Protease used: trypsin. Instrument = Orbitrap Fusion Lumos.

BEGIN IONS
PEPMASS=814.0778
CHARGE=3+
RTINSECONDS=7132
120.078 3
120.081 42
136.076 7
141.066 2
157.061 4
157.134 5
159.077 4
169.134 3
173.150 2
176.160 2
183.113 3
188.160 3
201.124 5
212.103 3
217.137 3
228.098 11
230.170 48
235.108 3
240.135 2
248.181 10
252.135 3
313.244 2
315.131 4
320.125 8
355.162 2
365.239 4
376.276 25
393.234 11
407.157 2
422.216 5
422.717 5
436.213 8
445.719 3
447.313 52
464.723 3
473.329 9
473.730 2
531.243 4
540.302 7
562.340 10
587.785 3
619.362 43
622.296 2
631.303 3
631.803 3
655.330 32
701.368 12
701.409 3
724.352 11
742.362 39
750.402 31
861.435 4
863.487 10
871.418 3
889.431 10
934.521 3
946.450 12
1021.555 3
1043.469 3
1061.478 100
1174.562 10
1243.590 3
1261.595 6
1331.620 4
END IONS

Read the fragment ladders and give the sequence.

The precursor ion (m/z 814.0778, charge 3+) has a neutral mass of 2439.212 Da.

y series, C-terminal end first, starting from the mass of water plus a proton (19.018):
y1 376.276: +357.258 = K(+229.16)
y2 447.313: +71.037 = A
y3 562.340: +115.027 = tentatively D
y4 619.362: +57.022 = G
y5 750.402: +131.040 = M
y6 863.487: +113.085 = L/I
y7 934.521: +71.034 = A
y8 1021.555: +87.034 = S
From the final y ion to the full peptide (MH+): 1418.66 = a gap of unknown composition

Series: b; read from: N-terminus; start: a proton (1.007):
b1 393.234: +392.227 = Y with the terminal +229.16
b2 540.302: +147.068 = F
b3 655.330: +115.028 = D
b4 742.362: +87.032 = S
b5 889.431: +147.069 = F
b6 946.450: +57.019 = G
b7 1061.478: +115.028 = D
b8 1174.562: +113.084 = L/I
b9 1261.595: +87.033 = S

Between the cleavages of b 1261.595 and y 1021.555, by the precursor mass: 158.08 = a gap (could be A + S, or G + T, in either order)

Partial sequence: [TMT6plex]-YFDSFGDLS(158.08 Da)SALMG(115.027 Da)AK[TMT6plex]. Mass does not tell L from I, so L stands for either.

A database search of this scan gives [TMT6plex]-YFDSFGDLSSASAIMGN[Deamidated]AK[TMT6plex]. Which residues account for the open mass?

SA weighs 158.069, for the gap of 158.08.
N[Deamidated] weighs 115.027, for the gap of 115.027.
Peptide mass: 2439.203 Da (calculated).

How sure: 0.99
Fragment assignments: 376.28 [y1+] | 447.31 [y2+] | 562.34 [y3+] | 619.36 [y4+] | 750.40 [y5+] | 863.49 [y6+] | 934.52 [y7+] | 1021.56 [y8+] | 393.23 [b1+] | 540.30 [b2+] | 655.33 [b3+] | 742.36 [b4+] | 889.43 [b5+] | 946.45 [b6+] | 1061.48 [b7+] | 1174.56 [b8+] | 1261.60 [b9+] | 724.35 [b4-H2O+] | 871.42 [b5-H2O+] | 1043.47 [b7-H2O+] | 1243.59 [b9-H2O+] | 365.24 [a1+] | 861.44 [a5+] | 141.07 [int(SA-H2O)] | 159.08 [int(SA)] | 183.11 [int(LS-H2O)] | 201.12 [int(LS)] | 235.11 [int(SF)] | 320.13 [int(FGD)] | 407.16 [int(DSFG)] | 120.08 [imm. F] | 136.08 [imm. Y] | 230.17 [tag ion]